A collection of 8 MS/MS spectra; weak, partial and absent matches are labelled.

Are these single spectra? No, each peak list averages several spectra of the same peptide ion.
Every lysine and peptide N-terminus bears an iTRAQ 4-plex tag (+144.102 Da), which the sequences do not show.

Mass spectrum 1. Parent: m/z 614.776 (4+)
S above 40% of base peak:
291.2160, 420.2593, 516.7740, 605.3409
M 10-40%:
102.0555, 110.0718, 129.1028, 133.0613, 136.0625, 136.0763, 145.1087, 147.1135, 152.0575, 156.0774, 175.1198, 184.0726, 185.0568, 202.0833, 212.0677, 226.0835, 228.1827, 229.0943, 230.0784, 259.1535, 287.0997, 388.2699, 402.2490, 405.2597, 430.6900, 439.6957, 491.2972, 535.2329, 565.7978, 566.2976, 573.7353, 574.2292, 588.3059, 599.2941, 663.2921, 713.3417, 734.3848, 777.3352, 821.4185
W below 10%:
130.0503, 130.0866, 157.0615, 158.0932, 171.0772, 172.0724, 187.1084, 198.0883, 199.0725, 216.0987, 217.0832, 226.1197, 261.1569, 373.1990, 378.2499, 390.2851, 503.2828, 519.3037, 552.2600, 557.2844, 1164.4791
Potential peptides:
#1 M(ox)ENQNTGNDVNSGNSENAEK	confident
Mods: oxidation on M1; Bond coverage: 10 of 19
Peak identities:
imm(E)	102.0555
cleaved tag	145.1087
internal GND	287.0997
y1+	291.2160
y2-H2O+	402.2490
y2+	420.2593
y3+	491.2972
b3+	535.2329
b4-CH4SO+	599.2941
y4+	605.3409
b4+	663.2921
b5-CH4SO+	713.3417
y5+	734.3848
b5+	777.3352
y6+	821.4185
b9+	1164.4791

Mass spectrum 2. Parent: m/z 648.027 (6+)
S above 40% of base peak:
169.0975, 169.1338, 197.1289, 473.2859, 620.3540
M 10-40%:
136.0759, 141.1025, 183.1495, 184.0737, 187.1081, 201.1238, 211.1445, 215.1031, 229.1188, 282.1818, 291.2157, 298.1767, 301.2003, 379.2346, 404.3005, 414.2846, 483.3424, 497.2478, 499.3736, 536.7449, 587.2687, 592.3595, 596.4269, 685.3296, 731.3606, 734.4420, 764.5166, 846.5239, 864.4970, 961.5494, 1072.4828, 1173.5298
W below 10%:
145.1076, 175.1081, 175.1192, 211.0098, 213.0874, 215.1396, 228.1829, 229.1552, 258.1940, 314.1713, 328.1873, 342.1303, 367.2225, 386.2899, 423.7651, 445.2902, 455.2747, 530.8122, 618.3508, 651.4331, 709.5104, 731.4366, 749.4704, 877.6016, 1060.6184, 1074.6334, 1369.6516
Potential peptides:
#1 ISQFLIDVVDSYIIKPIPALPVTPDEPHHNNI	fairly confident
Mods: only the fixed ones; Bond coverage: 11 of 31
Peak identities:
imm(Y)	136.0759
cleaved tag	145.1076
y2-NH3+	229.1188
b1+	258.1940
internal IPA	282.1818
internal PVT	298.1767
internal DVV	314.1713
internal IDV	328.1873
internal PDE	342.1303
internal PIPA	379.2346
a3+	445.2902
b3-H2O+	455.2747
b3+	473.2859
internal IKP	483.3424
y4+	497.2478
internal IIK	499.3736
y9++	536.7449
y10++	587.2687
a4+	592.3595
internal IIKP	596.4269
b4+	620.3540
y12++	685.3296
y6+	731.3606
b6+	846.5239
b7+	961.5494
b8+	1060.6184
y9+	1072.4828
y10+	1173.5298
y12+	1369.6516

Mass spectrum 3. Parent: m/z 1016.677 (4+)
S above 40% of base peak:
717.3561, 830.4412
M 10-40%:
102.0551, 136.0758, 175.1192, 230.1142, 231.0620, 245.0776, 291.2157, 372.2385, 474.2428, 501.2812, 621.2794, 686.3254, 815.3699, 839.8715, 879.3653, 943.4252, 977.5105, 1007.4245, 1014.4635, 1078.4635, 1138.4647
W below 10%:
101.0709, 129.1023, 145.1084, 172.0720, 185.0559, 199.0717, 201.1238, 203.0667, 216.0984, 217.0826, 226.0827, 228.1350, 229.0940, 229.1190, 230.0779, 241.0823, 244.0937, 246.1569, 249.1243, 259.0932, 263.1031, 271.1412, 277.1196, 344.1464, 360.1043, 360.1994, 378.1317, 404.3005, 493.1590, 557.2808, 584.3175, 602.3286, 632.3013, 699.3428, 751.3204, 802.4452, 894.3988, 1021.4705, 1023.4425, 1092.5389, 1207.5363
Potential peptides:
#1 INETDIFDDDGQNGVEFLDDESDEEAQEEM(ox)NNAR	fairly confident
Mods: oxidation on M30; Bond coverage: 15 of 33
Peak identities:
imm(Q)	101.0709
imm(E)	102.0551
cleaved tag	145.1084
internal NG	172.0720
y1+	175.1192
internal SD-H2O	185.0559
internal TD-H2O	199.0717
internal DI-CO	201.1238
internal SD	203.0667
internal NE-CO	216.0984
internal TD	217.0826
internal NE-H2O	226.0827
internal NN	229.0940
internal DI	229.1190
internal DD	231.0620
internal EE-H2O	241.0823
internal NE	244.0937
internal DE	245.0776
y2+	246.1569
internal EF-CO	249.1243
internal EE	259.0932
internal FD	263.1031
internal NGV	271.1412
internal EF	277.1196
internal LDD	344.1464
internal DDE	360.1043
y3+	360.1994
b2+	372.2385
internal FDD	378.1317
y4+	474.2428
internal FDDD	493.1590
b3+	501.2812
y5-CH4SO+	557.2808
b4-H2O+	584.3175
b4+	602.3286
y5+	621.2794
y6-CH4SO+	686.3254
b5-H2O+	699.3428
b5+	717.3561
a6+	802.4452
y7-CH4SO+	815.3699
b6+	830.4412
y7+	879.3653
y8-CH4SO+	943.4252
b7+	977.5105
y8+	1007.4245
y9-CH4SO+	1014.4635
y9+	1078.4635
b8+	1092.5389

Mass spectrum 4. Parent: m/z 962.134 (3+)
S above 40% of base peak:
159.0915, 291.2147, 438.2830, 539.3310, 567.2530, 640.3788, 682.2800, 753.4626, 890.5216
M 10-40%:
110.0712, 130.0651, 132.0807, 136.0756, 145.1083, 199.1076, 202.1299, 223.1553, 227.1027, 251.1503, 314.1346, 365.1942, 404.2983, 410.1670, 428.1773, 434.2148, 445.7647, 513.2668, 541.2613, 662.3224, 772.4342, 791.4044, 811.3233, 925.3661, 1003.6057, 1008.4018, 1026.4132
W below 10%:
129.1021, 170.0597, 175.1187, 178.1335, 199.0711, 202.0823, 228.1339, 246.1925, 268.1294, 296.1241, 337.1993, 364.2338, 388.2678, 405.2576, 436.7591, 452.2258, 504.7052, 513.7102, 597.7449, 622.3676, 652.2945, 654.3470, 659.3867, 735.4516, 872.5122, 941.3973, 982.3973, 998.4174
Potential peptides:
#1 GYSDDENTWEPESNLIHLTTFK	confident
Mods: only the fixed ones; Bond coverage: 17 of 21
Peak identities:
imm(H)	110.0712
imm(Y)	136.0756
cleaved tag	145.1083
imm(W)	159.0915
internal EP-CO	199.1076
internal SN	202.0823
b1+	202.1299
internal IH-CO	223.1553
internal EP	227.1027
internal NL	228.1339
internal IH	251.1503
y1+	291.2147
internal PES-H2O	296.1241
internal PES	314.1346
a2+	337.1993
internal LIH	364.2338
b2+	365.1942
internal PESN	428.1773
b3-H2O+	434.2148
y6-H2O++	436.7591
y2+	438.2830
y6++	445.7647
b3+	452.2258
y3+	539.3310
internal PESNL	541.2613
b4+	567.2530
y4-H2O+	622.3676
y4+	640.3788
internal PESNLI	654.3470
y10++	659.3867
b5+	682.2800
y5-H2O+	735.4516
y5+	753.4626
y12++	772.4342
b6+	811.3233
y6-H2O+	872.5122
y6+	890.5216
b7+	925.3661
a8+	998.4174
y7+	1003.6057
b8-H2O+	1008.4018
b8+	1026.4132

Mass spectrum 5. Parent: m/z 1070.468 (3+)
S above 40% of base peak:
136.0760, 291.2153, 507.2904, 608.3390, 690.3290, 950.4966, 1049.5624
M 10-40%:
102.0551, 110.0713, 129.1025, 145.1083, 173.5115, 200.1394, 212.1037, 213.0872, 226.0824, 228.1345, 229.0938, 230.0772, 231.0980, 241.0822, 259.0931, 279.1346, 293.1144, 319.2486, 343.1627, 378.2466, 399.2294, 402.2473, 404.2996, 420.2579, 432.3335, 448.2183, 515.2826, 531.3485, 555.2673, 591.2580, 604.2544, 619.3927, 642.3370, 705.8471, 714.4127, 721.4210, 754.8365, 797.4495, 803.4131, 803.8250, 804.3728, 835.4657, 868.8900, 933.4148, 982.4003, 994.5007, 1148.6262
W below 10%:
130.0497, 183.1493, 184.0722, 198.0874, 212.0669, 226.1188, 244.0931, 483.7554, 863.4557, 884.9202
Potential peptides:
#1 KNS(ph)NT(ph)VDSS(ph)ENVEEVVDNLTSEK	tentative
#2 KNS(ph)NT(ph)VDS(ph)SENVEEVVDNLTSEK	tentative
Peak identities (first sequence):
imm(E)	102.0551
cleaved tag	145.1083
y1+	291.2153
internal ENV	343.1627
y2-H2O+	402.2473
y2+	420.2579
b5-H3PO4++	448.2183
y3+	507.2904
b2+	531.3485
b7-H3PO4++	555.2673
b7++	604.2544
y4+	608.3390
b4-H3PO4+	714.4127
y5+	721.4210
b11-H3PO4++	803.8250
y6+	835.4657
y7+	950.4966
b14-H3PO4++	982.4003
b6-H3PO4+	994.5007
y8+	1049.5624
y9+	1148.6262

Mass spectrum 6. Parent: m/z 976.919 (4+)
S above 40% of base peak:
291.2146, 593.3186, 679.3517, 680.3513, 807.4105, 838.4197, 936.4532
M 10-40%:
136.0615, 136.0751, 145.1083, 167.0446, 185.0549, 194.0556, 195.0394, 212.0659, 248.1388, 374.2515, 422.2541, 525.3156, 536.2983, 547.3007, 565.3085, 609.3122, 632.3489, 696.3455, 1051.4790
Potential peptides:
#1 LYGSNQEDETSTNNNM(ox)NNNYVNNEM(ox)GTSGNMK	fairly confident
Mods: oxidation on M16 and oxidation on M25; Bond coverage: 11 of 31
Peak identities:
imm(Y)	136.0751
cleaved tag	145.1083
y1+	291.2146
y2+	422.2541
y3+	536.2983
b4-H2O+	547.3007
b4+	565.3085
y4+	593.3186
b5+	679.3517
y5+	680.3513
b6+	807.4105
y7+	838.4197
b7+	936.4532
b8+	1051.4790

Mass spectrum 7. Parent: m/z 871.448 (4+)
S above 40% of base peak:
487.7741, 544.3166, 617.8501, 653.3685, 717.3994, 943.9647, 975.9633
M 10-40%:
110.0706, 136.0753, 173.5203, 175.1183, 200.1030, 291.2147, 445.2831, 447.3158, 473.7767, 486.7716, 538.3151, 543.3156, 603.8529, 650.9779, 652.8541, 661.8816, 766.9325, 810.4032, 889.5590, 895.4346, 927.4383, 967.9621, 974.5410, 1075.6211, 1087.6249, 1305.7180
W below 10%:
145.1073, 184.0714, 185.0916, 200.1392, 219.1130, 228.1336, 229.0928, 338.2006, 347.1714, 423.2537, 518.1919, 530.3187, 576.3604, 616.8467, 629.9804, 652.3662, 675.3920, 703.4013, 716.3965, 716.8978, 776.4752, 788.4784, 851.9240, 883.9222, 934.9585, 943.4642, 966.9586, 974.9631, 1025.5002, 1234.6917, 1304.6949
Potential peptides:
#1 KEELGELFAQVPSM(ox)GEEGGDADLSIEKR	confident
Mods: oxidation on M14; Bond coverage: 19 of 27
Peak identities:
cleaved tag	145.1073
y1+	175.1183
internal PS	185.0916
internal AQ	200.1030
internal QV-CO	200.1392
internal FA	219.1130
internal QV	228.1336
b3++	338.2006
internal FAQ	347.1714
b5++	423.2537
y6++	445.2831
y2+	447.3158
b6++	487.7741
internal PSM(ox)GE	518.1919
y8++	538.3151
b7++	544.3166
y3+	576.3604
b8++	617.8501
y17+++	650.9779
y11++	652.8541
b9++	653.3685
b3+	675.3920
b10++	717.3994
b11++	766.9325
y5+	776.4752
b4+	788.4784
y14++	810.4032
y15-CH4SO++	851.9240
y15++	883.9222
y6+	889.5590
y16-CH4SO++	895.4346
y16++	927.4383
y17-CH4SO++	943.9647
y17-H2O++	966.9586
b6+	974.5410
y17++	975.9633
y8+	1075.6211
b7+	1087.6249
b8+	1234.6917
y11+	1304.6949
y11+ 13C	1305.7180

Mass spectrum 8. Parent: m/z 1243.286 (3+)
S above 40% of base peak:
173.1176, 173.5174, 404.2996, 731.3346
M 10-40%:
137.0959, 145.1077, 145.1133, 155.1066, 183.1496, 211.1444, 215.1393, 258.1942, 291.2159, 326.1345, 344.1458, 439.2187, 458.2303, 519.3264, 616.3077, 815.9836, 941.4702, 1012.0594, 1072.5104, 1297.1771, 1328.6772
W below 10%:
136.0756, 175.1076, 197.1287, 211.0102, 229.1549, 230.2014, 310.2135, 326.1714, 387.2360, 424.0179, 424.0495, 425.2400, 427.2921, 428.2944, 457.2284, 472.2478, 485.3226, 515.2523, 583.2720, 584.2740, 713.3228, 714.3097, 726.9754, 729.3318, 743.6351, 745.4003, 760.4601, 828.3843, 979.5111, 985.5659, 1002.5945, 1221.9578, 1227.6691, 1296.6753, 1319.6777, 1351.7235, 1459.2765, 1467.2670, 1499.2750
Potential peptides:
#1 IENDDPLMPFM(ox)QDFEDIQKDIEQLDIK	confident
Mods: oxidation on M11; Bond coverage: 13 of 26
Peak identities:
cleaved tag	145.1077
internal PL-CO	183.1496
internal PL	211.1444
a1+	230.2014
b1+	258.1942
y1+	291.2159
internal DPL	326.1714
b2+	387.2360
y2+	404.2996
y3+	519.3264
b4+	616.3077
b5-H2O+	713.3228
b5-NH3+	714.3097
b5+	731.3346
y5+	760.4601
y11++	815.9836
b6+	828.3843
b7+	941.4702
y7-NH3+	985.5659
y7+	1002.5945
b8+	1072.5104
precursor-CH4SO+++	1221.9578
y19-CH4SO++	1296.6753
y19-CH4SO++ 13C	1297.1771
y19-H2O++	1319.6777
y19++	1328.6772
y22-CH4SO++	1467.2670
y22++	1499.2750

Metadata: Species: Plasmodium falciparum. Precursors were fragmented using HCD.